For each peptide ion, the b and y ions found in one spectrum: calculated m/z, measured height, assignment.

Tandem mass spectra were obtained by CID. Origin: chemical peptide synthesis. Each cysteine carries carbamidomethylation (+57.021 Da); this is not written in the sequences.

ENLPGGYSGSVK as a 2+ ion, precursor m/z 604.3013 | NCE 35
244.093 (9) b2+; 357.177 (16) b3+;
390.235 (3) y4+; 426.217 (78) y9++;
477.267 (10) y5+; 482.759 (11) y10++;
640.330 (3) y6+; 697.352 (4) y7+;
754.373 (7) y8+; 851.426 (100) y9+;
964.510 (4) y10+

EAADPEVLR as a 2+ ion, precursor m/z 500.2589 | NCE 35
175.119 (7) y1+; 201.087 (3) b2+;
272.124 (1) b3+; 288.203 (19) y2+;
307.187 (32) y5++; 364.701 (7) y6++;
387.271 (11) y3+; 400.219 (3) y7++;
484.204 (2) b5+; 516.314 (3) y4+;
613.367 (100) y5+; 728.394 (6) y6+;
799.431 (6) y7+

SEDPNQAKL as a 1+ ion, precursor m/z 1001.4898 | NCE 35
459.293 (2) y4+; 573.336 (2) y5+;
670.388 (100) y6+; 671.263 (11) b6+;
742.300 (28) b7+; 785.415 (14) y7+;
870.395 (4) b8+

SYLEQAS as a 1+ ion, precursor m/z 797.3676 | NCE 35
251.103 (1) b2+; 305.146 (4) y3+;
364.187 (4) b3+; 434.188 (4) y4+;
493.229 (9) b4+; 547.272 (6) y5+;
621.288 (27) b5+; 692.325 (100) b6+

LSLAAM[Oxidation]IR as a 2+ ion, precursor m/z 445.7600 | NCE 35
175.119 (16) y1+; 201.123 (40) b2+;
253.641 (2) y4++; 288.203 (12) y2+;
289.160 (3) y5++; 314.207 (25) b3+;
345.702 (100) y6++; 385.245 (35) b4+;
389.218 (10) y7++; 435.238 (22) y3+;
456.282 (4) b5+; 506.276 (96) y4+;
577.313 (97) y5+; 603.317 (5) b6+;
690.397 (86) y6+; 716.401 (9) b7+;
777.429 (11) y7+

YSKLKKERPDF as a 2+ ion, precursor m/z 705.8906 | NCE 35
378.166 (4) y3+; 379.198 (4) b3+;
460.253 (1) y7++; 492.282 (21) b4+;
516.795 (5) y8++; 517.311 (2) b8++;
534.267 (9) y4+; 565.838 (2) b9++;
580.843 (20) y9++; 620.377 (6) b5+;
623.351 (100) b10++; 624.359 (15) y10++;
663.310 (17) y5+; 748.472 (7) b6+;
791.405 (34) y6+; 877.514 (7) b7+;
919.500 (27) y7+; 1032.584 (13) y8+;
1033.615 (18) b8+

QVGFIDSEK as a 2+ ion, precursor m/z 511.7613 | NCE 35
228.134 (5) b2+; 363.187 (10) y3+;
398.198 (10) y7++; 478.214 (48) y4+;
591.298 (100) y5+; 795.388 (38) y7+

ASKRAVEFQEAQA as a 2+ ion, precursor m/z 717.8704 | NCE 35
218.114 (2) y2+; 289.151 (3) y3+;
418.193 (3) y4+; 443.272 (4) b4+;
445.248 (1) b8++; 509.277 (3) b9++;
514.310 (3) b5+; 546.252 (5) y5+;
573.799 (18) b10++; 574.788 (4) y10++;
609.317 (31) b11++; 613.378 (21) b6+;
638.836 (8) y11++; 673.347 (100) b12++;
682.352 (10) y12++; 693.320 (8) y6+;
742.421 (21) b7+; 822.363 (2) y7+;
889.489 (15) b8+; 1017.548 (19) b9+;
1146.590 (15) b10+; 1148.569 (5) y10+;
1217.627 (22) b11+

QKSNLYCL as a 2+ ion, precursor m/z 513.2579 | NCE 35
229.622 (9) b4++; 257.161 (3) b2+;
292.133 (100) y2+; 344.193 (2) b3+;
367.695 (6) b6++; 447.711 (81) b7++;
449.229 (3) y7++; 455.196 (86) y3+;
458.236 (6) b4+; 568.280 (7) y4+;
571.320 (18) b5+; 682.323 (3) y5+;
734.383 (43) b6+; 769.355 (22) y6+;
894.414 (9) b7+; 897.450 (3) y7+

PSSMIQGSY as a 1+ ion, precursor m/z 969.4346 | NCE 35
403.165 (14) b4+; 454.193 (19) y4+;
516.249 (40) b5+; 567.277 (16) y5+;
644.307 (67) b6+; 698.318 (4) y6+;
701.329 (18) b7+; 785.350 (11) y7+;
788.361 (100) b8+; 872.382 (2) y8+

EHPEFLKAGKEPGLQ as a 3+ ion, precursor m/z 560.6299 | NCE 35
267.109 (9) b2+; 400.219 (2) y8++;
414.235 (5) y4+; 464.267 (4) y9++;
543.277 (15) y5+; 594.343 (4) y11++;
633.828 (5) b11++; 658.864 (2) y12++;
707.390 (100) y13++; 710.865 (1) b13++;
728.394 (6) y7+; 753.357 (4) b6+;
767.407 (7) b14++; 799.431 (10) y8+